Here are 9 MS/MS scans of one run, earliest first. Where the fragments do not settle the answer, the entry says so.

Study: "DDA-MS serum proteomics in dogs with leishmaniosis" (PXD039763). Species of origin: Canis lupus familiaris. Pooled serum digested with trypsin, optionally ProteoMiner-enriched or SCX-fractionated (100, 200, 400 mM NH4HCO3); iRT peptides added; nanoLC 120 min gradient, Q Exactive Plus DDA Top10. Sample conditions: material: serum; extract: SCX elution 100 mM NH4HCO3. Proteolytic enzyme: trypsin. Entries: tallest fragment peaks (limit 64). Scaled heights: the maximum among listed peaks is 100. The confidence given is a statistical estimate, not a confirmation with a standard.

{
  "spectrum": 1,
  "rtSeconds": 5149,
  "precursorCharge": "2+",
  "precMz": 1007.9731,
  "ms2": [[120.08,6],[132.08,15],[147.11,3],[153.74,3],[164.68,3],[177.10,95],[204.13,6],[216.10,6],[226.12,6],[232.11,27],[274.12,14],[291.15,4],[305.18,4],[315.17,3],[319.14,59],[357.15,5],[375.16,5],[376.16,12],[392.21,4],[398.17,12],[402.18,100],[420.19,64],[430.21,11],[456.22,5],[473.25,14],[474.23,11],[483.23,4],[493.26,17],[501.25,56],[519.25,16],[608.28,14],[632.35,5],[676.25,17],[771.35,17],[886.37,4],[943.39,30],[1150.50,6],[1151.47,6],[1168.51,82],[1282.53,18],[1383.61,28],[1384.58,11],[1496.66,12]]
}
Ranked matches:
1) (cam)-FNTVITNPQGDYDTSTGK	75%
Assigned peaks: 402.18 is b3-H2O; 177.10 is a1; 1168.51 is y11; 420.19 is b3; 319.14 is b2; 501.25 is b4-H2O; 943.39 is y9; 1383.61 is y13; 1282.53 is y12; 771.35 is y7; 493.26 is y5; 676.25 is internal PQGDYD; 519.25 is b4; 608.28 is y6; 1496.66 is y14; 398.17 is internal PQGD; 216.10 is internal NT; 120.08 is immonium F; 1151.47 is y11-NH3; 226.12 is internal PQ; 1150.50 is y11-H2O; 204.13 is y2; 632.35 is b5; 886.37 is y8; 392.21 is y4; 291.15 is a2; 305.18 is y3; 315.17 is internal NTV; 147.11 is y1

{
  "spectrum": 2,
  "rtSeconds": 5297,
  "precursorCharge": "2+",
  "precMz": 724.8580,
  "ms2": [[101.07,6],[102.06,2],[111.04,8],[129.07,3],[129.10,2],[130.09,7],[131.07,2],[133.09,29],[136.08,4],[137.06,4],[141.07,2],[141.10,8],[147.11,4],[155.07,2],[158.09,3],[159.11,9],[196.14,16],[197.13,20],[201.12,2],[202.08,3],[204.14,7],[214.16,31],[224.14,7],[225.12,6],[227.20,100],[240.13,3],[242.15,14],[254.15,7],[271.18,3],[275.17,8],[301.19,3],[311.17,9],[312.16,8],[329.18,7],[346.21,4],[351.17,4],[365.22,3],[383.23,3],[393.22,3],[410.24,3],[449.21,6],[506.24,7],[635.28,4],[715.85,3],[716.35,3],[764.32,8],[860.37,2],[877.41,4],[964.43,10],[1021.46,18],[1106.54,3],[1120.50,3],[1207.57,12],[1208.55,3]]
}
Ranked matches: no peptide assigned

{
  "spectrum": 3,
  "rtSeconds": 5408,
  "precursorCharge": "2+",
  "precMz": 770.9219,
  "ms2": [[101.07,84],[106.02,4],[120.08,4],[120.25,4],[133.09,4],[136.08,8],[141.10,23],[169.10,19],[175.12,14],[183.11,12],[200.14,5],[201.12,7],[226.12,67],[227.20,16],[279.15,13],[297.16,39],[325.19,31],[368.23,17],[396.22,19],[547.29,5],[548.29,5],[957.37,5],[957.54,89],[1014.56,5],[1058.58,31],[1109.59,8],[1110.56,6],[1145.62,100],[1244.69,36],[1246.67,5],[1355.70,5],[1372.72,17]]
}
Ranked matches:
1) APQVSTPTLVE(cam)VSR	70%
Assigned peaks: 1145.62 is y10; 957.54 is y8; 101.07 is immonium Q; 226.12 is internal PQ; 297.16 is b3; 1244.69 is y11; 325.19 is internal PQV; 1058.58 is y9; 141.10 is a2; 169.10 is b2; 396.22 is b4; 368.23 is a4; 175.12 is y1; 279.15 is b3-H2O; 547.29 is y4

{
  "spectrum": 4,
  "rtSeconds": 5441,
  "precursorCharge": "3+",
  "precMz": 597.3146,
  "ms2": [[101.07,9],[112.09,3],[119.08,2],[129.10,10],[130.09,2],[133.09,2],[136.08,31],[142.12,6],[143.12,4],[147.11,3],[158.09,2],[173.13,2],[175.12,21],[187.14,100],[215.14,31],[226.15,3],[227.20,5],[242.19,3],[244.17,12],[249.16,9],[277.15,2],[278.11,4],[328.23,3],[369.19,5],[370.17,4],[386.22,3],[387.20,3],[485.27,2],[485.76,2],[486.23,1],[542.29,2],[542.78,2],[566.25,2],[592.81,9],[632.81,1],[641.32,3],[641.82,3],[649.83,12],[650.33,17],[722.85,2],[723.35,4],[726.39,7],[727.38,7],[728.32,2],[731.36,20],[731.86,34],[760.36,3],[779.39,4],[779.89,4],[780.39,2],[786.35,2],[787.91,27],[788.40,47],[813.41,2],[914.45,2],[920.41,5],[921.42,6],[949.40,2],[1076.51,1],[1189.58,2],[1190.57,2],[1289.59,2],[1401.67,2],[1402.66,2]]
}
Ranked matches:
1) TIIYN(deam)TNSRPSGVPNR	90%
2) TIIYNTNSRPSGVPN(deam)R	5%
The doubt is over which residue is modified.
Assigned peaks (best match): 187.14 is a2; 788.40 is y14++; 731.86 is y13++; 136.08 is immonium Y; 215.14 is b2; 175.12 is y1; 650.33 is y12++; 592.81 is y11++; 249.16 is internal IY-CO; 726.39 is y7; 369.19 is y3-NH3; 779.89 is y14-NH3++; 723.35 is y13-NH3++; 779.39 is y14-H2O++; 386.22 is y3; 641.82 is y12-NH3++; 112.09 is immonium R-NH3; 328.23 is b3; 641.32 is y12-H2O++; 277.15 is internal IY; 542.29 is y10++; 722.85 is y13-H2O++; 158.09 is y1-NH3; 485.27 is y9++

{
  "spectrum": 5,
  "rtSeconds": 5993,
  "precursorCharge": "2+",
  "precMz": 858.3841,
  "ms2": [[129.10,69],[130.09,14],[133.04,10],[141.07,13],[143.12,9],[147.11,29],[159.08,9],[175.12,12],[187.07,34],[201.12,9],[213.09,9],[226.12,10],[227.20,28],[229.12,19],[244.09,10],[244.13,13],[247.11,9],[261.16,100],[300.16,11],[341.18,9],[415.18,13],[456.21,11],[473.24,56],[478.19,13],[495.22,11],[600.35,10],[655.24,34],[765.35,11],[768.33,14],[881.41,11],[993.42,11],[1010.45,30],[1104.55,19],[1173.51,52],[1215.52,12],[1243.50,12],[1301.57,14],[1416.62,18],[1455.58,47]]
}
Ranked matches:
1) ADLDQYELLC(cam)PDNK, carrying a sodium ion in place of a proton (+21.982 Da) at an undetermined site	90%
Assigned peaks: 261.16 is y2; 129.10 is y1-H2O; 1173.51 is y9; 1455.58 is b12; 655.24 is y5; 187.07 is b2; 1010.45 is y8; 147.11 is y1; 229.12 is internal DL; 1416.62 is y11; 1301.57 is y10; 768.33 is y6; 130.09 is y1-NH3; 415.18 is b4; 478.19 is y4-NH3; 244.13 is y2-NH3; 881.41 is y7; 993.42 is y8-NH3; 300.16 is b3; 765.35 is y12++; 495.22 is y4; 133.04 is immonium C(cam); 244.09 is internal DQ; 201.12 is internal DL-CO; 159.08 is a2

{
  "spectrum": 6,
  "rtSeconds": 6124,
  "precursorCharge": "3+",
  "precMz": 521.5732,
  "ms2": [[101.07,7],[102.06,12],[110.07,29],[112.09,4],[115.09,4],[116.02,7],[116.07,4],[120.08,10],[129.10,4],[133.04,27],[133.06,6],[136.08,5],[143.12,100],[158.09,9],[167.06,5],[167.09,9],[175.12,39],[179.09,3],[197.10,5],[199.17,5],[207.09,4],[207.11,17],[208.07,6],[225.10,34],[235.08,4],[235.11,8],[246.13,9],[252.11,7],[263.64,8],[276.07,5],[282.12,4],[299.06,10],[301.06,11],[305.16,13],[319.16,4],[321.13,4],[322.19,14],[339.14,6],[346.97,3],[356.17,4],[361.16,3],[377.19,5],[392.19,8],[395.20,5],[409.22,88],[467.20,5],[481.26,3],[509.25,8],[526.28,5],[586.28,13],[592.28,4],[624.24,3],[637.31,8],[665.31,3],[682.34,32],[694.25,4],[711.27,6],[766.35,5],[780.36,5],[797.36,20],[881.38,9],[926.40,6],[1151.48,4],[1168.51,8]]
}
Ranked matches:
1) (cam)-ISHNQEDC(cam)ISFR	50%
2) ISH(cam)NQEDC(cam)ISFR	25%
The doubt is over which residue is modified.
Assigned peaks (best match): 143.12 is a1; 409.22 is y3; 175.12 is y1; 225.10 is internal SH; 682.34 is y5; 110.07 is immonium H; 133.04 is immonium C(cam); 797.36 is y6; 207.11 is internal SF-CO; 322.19 is y2; 305.16 is y2-NH3; 102.06 is immonium E; 120.08 is immonium F; 158.09 is y1-NH3; 881.38 is b7; 509.25 is b4; 392.19 is y3-NH3; 235.11 is internal SF; 1168.51 is y9; 637.31 is b5; 252.11 is internal HN; 101.07 is immonium Q; 926.40 is y7; 339.14 is internal SHN; 377.19 is b3-H2O; 276.07 is internal DC(cam); 197.10 is internal SH-CO; 467.20 is internal SHNQ; 395.20 is b3; 766.35 is b6; 319.16 is b5++; 112.09 is immonium R-NH3; 1151.48 is y9-NH3; 321.13 is internal SHN-H2O; 207.09 is internal SH-H2O; 665.31 is y5-NH3; 481.26 is a4

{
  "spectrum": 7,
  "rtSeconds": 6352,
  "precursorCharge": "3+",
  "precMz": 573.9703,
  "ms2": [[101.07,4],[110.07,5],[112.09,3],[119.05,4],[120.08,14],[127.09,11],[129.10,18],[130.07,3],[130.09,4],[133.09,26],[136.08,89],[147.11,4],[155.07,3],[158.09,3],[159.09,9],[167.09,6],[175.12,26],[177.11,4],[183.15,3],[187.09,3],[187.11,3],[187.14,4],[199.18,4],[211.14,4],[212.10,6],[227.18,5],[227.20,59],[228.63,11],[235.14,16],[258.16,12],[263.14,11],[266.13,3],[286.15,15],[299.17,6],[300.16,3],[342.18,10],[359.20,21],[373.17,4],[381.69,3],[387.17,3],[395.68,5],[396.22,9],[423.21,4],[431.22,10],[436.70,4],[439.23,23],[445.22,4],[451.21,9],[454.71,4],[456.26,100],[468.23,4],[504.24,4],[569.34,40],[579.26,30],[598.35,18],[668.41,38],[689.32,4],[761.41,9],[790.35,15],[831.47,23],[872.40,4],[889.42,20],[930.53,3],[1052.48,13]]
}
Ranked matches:
1) GQAH(cam)QPNVYVLPPSR	35%
2) (cam)-GQAHQPNVYVLPPSR	35%
The doubt is over which residue is modified.
Assigned peaks (best match): 456.26 is y4; 136.08 is immonium Y; 569.34 is y5; 668.41 is y6; 579.26 is b5; 175.12 is y1; 831.47 is y7; 439.23 is y4-NH3; 359.20 is y3; 889.42 is b8; 235.14 is internal VY-CO; 790.35 is b7; 1052.48 is b9; 228.63 is y4++; 263.14 is internal VY; 342.18 is y3-NH3; 451.21 is b4; 212.10 is internal PN; 395.68 is b7++; 110.07 is immonium H; 436.70 is b8-NH3++; 872.40 is b8-NH3; 211.14 is internal LP; 445.22 is b8++; 101.07 is immonium Q; 423.21 is a4; 183.15 is internal LP-CO; 112.09 is immonium R-NH3; 266.13 is internal AH(cam); 158.09 is a2; 387.17 is b7-NH3++

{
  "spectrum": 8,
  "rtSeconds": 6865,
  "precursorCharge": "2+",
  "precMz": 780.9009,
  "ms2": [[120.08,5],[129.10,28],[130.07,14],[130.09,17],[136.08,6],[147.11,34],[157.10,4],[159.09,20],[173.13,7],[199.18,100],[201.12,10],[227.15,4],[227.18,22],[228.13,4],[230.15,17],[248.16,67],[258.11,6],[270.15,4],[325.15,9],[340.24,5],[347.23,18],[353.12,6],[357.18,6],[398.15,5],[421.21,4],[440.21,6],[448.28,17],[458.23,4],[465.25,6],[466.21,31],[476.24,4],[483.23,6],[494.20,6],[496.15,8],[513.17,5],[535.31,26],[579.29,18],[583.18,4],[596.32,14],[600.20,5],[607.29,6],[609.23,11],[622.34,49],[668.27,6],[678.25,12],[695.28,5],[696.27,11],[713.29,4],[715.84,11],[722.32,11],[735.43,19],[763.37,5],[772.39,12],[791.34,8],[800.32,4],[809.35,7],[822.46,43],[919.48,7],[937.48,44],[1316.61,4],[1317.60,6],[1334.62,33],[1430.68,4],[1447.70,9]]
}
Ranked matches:
1) LLD(-h2o)NWDSLSSTVTK	85%
Assigned peaks: 199.18 is a2; 248.16 is y2; 622.34 is y6; 937.48 is y9; 822.46 is y8; 147.11 is y1; 1334.62 is y12; 129.10 is y1-H2O; 535.31 is y5; 227.18 is b2; 159.09 is immonium W; 735.43 is y7; 347.23 is y3; 230.15 is y2-H2O; 130.09 is y1-NH3; 448.28 is y4; 772.39 is precursor-NH3++; 715.84 is y13-NH3++; 722.32 is b6-NH3; 201.12 is internal SL; 325.15 is internal LD(-h2o)N; 1447.70 is y13; 809.35 is b7-NH3; 173.13 is internal SL-CO; 919.48 is y9-H2O; 607.29 is b5-NH3; 1317.60 is y12-NH3; 513.17 is internal D(-h2o)NWD; 398.15 is internal D(-h2o)NW; 1430.68 is y13-NH3; 1316.61 is y12-H2O; 421.21 is b4-NH3

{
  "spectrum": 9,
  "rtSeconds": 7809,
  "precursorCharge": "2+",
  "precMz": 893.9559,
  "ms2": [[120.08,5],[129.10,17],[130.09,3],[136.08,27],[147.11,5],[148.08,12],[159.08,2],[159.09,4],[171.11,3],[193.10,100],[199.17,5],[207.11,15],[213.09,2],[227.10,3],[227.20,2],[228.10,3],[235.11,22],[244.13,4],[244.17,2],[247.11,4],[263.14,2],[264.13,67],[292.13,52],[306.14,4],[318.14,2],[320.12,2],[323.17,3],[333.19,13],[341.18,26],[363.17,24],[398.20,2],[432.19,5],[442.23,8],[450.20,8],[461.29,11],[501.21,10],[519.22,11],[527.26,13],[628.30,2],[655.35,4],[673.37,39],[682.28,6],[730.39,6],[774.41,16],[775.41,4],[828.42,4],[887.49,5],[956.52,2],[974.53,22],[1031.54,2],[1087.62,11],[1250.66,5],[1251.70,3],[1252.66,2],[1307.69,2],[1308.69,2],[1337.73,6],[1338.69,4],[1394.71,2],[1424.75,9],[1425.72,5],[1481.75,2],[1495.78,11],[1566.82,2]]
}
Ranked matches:
1) (cam)-YAASSYLSLTPDKWK	90%
Assigned peaks: 193.10 is a1; 264.13 is a2; 292.13 is b2; 673.37 is y5; 136.08 is immonium Y; 341.18 is internal PDK; 363.17 is b3; 974.53 is y8; 129.10 is y1-H2O; 774.41 is y6; 527.26 is internal PDKW; 333.19 is y2; 1495.78 is y13; 519.22 is b5-H2O; 1087.62 is y9; 461.29 is y3; 1424.75 is y12; 442.23 is internal TPDK; 450.20 is b4; 1337.73 is y11; 682.28 is b6-H2O; 432.19 is b4-H2O; 147.11 is y1; 887.49 is y7; 775.41 is y14-NH3++; 244.13 is internal DK; 159.09 is immonium W; 655.35 is y5-H2O; 130.09 is y1-NH3; 159.08 is internal AS; 1566.82 is y14; 956.52 is y8-H2O; 213.09 is internal PD